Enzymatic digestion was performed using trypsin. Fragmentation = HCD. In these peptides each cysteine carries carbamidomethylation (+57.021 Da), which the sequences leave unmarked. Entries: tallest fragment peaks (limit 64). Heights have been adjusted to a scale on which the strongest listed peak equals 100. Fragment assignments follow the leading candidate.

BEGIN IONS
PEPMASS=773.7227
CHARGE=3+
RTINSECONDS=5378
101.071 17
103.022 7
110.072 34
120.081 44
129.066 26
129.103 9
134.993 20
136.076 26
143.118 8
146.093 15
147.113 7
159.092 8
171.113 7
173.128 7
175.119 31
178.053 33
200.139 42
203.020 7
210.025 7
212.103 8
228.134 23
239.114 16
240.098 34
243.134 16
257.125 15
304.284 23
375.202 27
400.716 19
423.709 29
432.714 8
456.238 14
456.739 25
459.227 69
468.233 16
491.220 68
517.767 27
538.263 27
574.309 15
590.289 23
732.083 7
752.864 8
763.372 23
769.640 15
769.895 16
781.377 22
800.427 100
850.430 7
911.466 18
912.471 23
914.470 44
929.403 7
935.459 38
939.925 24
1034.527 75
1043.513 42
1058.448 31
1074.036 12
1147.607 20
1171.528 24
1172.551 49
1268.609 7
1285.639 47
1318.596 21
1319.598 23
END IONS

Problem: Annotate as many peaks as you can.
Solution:
175.12  y1
491.22  y4
590.29  y5
800.43  y7
400.72  y7^2
914.47  y8
1043.51  y9
1172.55  y10
1285.64  y11
538.26  b5
763.37  b7
432.71  b8^2
935.46  b9
468.23  b9^2
1034.53  b10
517.77  b10^2
1147.61  b11
574.31  b11^2
1268.61  y11-17
769.90  y14-18^2
423.71  b8-18^2
459.23  b9-18^2
143.12  int(AV-28)
171.11  int(AV)
212.10  int(NP)
243.13  int(IE)
101.07  imm Q
110.07  imm H

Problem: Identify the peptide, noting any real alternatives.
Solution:
* AHLTDPQTAVIEENPLVSNDR	99%

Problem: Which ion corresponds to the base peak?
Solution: The identity of the m/z 800.427 peak is y7: the last 7 residues (PLVSNDR), charge 1+.